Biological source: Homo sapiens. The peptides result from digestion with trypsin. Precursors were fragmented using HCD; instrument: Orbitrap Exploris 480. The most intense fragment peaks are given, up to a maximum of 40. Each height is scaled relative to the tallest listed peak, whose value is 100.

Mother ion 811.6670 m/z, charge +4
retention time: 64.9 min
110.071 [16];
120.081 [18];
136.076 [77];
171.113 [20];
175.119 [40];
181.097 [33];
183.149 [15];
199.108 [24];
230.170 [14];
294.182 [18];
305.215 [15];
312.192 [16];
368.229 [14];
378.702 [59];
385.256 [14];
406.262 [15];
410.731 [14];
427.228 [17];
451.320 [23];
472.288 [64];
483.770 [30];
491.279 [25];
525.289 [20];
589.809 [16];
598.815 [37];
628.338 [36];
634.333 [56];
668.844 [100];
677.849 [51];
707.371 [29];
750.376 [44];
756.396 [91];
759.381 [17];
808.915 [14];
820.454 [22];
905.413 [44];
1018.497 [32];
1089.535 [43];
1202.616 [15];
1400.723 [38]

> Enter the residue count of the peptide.
27 residues in total.

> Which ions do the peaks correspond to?
b10-H2O^2+ 668.844; b4 756.396; Imm-Y 136.076; y4 472.288; b4^2+ 378.702; b9^2+ 634.333; b10^2+ 677.849; b11-H2O^2+ 750.376; y8 905.413; y10 1089.535; y1 175.119; y13 1400.723; b8^2+ 598.815; b3 628.338; internal PT-H2O 181.097; y9 1018.497; b6^2+ 483.770; b2 491.279; internal PT 199.108; b7-H2O^2+ 525.289; internal PT-CO 171.113; internal PLT-H2O 294.182; b11^2+ 759.381; b5^2+ 427.228; b8-H2O^2+ 589.809; internal PLT 312.192; Imm-H 110.071; y11 1202.616; tag ion 305.215; y3 385.256; y3-NH3 368.229; b12^2+ 808.915

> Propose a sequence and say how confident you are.
[TMTpro]-ADHQPLTEASYVNLPTIALCNTDSPLR, firm

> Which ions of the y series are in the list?
y1, y3, y4, y8, y9, y10, y11 and y13.